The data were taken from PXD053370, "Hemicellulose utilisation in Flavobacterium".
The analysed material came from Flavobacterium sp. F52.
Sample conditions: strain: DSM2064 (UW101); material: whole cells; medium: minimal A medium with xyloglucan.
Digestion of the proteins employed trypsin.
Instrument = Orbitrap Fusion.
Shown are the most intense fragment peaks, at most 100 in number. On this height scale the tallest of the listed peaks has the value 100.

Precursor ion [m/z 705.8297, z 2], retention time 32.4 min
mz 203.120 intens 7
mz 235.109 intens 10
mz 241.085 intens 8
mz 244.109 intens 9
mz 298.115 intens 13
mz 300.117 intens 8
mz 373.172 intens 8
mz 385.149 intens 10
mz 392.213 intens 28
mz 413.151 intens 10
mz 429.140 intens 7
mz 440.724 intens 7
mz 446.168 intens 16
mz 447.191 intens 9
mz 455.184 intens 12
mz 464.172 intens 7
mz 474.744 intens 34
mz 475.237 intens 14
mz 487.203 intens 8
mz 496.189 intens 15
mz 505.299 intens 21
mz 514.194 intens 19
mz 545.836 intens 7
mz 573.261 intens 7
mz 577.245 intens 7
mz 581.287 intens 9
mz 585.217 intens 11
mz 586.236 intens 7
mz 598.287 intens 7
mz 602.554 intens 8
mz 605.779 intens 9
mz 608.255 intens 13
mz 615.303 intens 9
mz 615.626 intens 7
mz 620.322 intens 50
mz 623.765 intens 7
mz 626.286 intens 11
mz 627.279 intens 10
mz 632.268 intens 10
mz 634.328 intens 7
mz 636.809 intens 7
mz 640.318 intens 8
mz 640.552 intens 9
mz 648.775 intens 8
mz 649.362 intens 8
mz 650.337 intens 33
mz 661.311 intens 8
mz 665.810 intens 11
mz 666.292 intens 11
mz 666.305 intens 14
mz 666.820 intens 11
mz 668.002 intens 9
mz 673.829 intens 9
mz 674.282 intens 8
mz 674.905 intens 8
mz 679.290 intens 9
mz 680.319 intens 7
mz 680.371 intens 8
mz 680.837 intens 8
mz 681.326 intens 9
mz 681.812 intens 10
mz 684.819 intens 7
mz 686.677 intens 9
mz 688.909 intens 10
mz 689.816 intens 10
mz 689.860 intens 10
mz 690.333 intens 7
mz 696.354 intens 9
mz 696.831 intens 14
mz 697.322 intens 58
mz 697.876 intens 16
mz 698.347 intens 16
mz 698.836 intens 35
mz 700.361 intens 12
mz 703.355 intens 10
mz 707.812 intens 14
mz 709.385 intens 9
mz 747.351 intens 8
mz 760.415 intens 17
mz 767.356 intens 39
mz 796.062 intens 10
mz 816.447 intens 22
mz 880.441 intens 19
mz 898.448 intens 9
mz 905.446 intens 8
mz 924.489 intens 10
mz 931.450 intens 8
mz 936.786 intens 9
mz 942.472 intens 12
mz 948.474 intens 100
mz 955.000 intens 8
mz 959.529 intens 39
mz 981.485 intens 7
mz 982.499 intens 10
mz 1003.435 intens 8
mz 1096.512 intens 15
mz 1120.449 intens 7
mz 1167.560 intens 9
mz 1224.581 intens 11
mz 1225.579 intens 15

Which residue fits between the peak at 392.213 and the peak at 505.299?
Observed difference: 113.086. Matching residue: leucine or isoleucine (L/I). Residue mass: 113.084.

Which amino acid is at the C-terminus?
That is lysine (K).

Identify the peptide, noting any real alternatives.
WGADTIM[Oxidation]DLSTGK (prob. 99%)

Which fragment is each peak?
244.11 is b2 | 392.21 is y4 | 440.72 is y8++ | 505.30 is y5 | 620.32 is y6 | 626.29 is b6-H2O | 673.83 is p-CH4SO++ | 696.83 is p-H2O++ | 697.32 is p-NH3++ | 703.36 is y7-CH4SO | 767.36 is y7 | 816.45 is y8-CH4SO | 880.44 is y8 | 981.49 is y9 | 1096.51 is y10 | 1167.56 is y11 | 1224.58 is y12 | 1225.58 is y12 isotope

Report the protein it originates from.
Phosphomethylpyrimidine synthase (thiC, A0A246GEK3, Flavobacterium columnare), residues 244 to 256; it is shared, with other genes numbering 2.

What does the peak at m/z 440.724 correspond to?
The peak at m/z 440.724 belongs to y8++, i.e. the last 8 residues (IMDLSTGK), charge 2+.